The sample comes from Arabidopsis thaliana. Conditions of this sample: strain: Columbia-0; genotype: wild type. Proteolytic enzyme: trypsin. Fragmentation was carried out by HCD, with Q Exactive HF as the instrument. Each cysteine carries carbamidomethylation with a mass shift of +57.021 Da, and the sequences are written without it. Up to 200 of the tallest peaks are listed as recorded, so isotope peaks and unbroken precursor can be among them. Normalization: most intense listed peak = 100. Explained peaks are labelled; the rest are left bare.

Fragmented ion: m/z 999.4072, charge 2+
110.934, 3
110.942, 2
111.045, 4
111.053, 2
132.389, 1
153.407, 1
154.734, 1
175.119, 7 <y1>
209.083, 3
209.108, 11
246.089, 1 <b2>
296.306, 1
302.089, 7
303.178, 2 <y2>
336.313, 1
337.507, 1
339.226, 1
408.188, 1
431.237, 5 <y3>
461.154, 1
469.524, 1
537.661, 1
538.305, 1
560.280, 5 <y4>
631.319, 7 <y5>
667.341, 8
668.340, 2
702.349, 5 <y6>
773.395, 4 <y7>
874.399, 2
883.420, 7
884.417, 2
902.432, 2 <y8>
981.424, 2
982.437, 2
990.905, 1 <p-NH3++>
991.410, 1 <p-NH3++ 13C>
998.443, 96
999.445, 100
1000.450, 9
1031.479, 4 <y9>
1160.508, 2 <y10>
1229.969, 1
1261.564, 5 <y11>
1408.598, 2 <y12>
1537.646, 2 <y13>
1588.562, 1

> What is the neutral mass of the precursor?
1996.800 Da, obtained as 2 × (m/z − 1.00728).

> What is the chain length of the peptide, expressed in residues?
The peptide has 18 residues.

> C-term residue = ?
Arginine (R).

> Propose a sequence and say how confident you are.
1. MNSGAEM[Oxidation]TEEEAAAEQQR (confidence 0.90)

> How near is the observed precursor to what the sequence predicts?
Calculated m/z 999.4124 implies an error of -5.2 ppm.